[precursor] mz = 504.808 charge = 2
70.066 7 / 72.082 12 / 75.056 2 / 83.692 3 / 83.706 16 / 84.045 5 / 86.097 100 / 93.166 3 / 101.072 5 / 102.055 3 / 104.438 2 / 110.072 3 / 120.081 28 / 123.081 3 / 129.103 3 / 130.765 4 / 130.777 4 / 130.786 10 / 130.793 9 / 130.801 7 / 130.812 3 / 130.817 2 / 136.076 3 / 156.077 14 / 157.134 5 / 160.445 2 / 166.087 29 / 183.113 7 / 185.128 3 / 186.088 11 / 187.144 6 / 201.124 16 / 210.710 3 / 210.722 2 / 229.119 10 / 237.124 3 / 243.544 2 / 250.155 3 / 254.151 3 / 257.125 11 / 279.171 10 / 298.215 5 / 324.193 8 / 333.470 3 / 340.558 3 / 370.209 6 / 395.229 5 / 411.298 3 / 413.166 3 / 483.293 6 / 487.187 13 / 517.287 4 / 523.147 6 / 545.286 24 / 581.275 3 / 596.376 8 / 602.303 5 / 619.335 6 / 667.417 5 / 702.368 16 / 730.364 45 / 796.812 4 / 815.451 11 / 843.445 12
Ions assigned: 156.077: y1 | 257.125: y2 | 370.209: y3 | 483.293: y4 | 596.376: y5 | 667.417: y6 | 229.119: b2 | 324.193: b3-H2O | 395.229: b4-H2O | 102.055: a1 | 201.124: a2 | 298.215: internal LAL | 411.298: internal LALI | 72.082: immonium V | 84.045: immonium E-H2O | 86.097: immonium L/I | 110.072: immonium H
ID: EVLALILTH (confident, 99%)
PTMs: none
Chemical formula: C47H81N11O13
Theoretical neutral mass: 1007.6015 Da
Intensity explained: 38%
Bond coverage: 7 of 8
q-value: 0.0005
Protein: E3 ubiquitin-protein ligase SHPRH (SHPRH, Q149N8)
Order not shown by the fragments: E1-V2

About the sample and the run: The sample was obtained from Homo sapiens. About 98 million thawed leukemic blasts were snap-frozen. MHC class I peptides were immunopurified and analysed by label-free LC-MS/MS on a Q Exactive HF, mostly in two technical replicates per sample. Conditions of this sample: material: leukemic blasts; clinical group: acute myeloid leukemia; extract: MHC class I peptides. Data were acquired on peptides that had not been treated with a protease. The instrument used was Q Exactive HF.